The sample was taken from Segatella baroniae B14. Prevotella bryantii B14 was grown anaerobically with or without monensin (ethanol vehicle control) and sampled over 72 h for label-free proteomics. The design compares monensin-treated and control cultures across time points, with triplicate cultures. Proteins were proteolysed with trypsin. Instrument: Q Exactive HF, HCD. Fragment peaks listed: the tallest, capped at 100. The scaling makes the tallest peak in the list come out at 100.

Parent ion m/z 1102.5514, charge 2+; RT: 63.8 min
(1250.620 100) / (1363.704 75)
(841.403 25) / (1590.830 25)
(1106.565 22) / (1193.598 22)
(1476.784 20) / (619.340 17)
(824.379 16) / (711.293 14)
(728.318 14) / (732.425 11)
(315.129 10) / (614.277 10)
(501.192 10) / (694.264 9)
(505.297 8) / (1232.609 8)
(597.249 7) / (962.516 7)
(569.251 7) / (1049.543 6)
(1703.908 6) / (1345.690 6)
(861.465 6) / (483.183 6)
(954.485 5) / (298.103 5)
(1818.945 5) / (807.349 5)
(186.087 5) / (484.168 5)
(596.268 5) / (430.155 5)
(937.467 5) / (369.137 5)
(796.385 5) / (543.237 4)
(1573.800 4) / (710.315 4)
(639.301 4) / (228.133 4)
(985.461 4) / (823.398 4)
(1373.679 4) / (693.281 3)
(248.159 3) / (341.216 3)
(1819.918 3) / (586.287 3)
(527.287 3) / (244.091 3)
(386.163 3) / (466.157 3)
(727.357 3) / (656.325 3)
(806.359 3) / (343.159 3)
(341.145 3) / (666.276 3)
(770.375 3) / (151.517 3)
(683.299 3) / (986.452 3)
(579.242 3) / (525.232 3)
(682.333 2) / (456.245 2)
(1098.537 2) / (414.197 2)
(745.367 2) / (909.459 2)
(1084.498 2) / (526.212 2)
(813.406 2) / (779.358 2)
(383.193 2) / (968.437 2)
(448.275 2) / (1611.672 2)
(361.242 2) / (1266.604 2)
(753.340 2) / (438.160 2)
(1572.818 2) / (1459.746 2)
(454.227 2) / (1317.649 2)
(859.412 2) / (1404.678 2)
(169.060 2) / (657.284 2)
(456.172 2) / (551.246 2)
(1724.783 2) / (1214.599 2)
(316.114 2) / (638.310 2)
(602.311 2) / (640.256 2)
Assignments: b2-NH3 = 169.06, b2 = 186.09, internal LN = 228.13, internal NE = 244.09, y2 = 248.16, b3-NH3 = 298.10, b3 = 315.13, internal EAD = 316.11, internal LNI = 341.22, internal DLN = 343.16, y3 = 361.24, b4-NH3 = 369.14, b4 = 386.16, internal ADLN = 414.20, internal NEAD = 430.16, y4 = 448.28, internal DLNI = 456.25, b5-H2O = 483.18, b5-NH3 = 484.17, b5 = 501.19, y5 = 505.30, b6-H2O = 596.27, b6-NH3 = 597.25, y6-NH3 = 602.31, b6 = 614.28, y6 = 619.34, b7-H2O = 710.32, b7-NH3 = 711.29, b7 = 728.32, y7 = 732.43, a8 = 813.41, b8-H2O = 823.40, b8-NH3 = 824.38, b8 = 841.40, y8 = 861.47, b9-NH3 = 937.47, b9 = 954.49, y9 = 962.52, y10 = 1049.54, b11 = 1098.54, y11 = 1106.57, y12 = 1193.60, y13-H2O = 1232.61, y13 = 1250.62, y14-H2O = 1345.69, y14 = 1363.70, y15 = 1476.78, y16-H2O = 1572.82, y16-NH3 = 1573.80, y16 = 1590.83, y17 = 1703.91, y18 = 1818.95
Possible sequences:
  ANEADLNIIGSGSTEINGSITK	confident, 99%
Modifications: none
Elemental formula: C91H154N26O37
Calculated monoisotopic mass: 2203.0968 Da
Share of listed intensity explained: 80%
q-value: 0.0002
Protein match: Putative lipoprotein (PBR_1422, D8DVY5)
Protein positions: 172-193
Order not shown by the fragments: A1-N2, T21-K22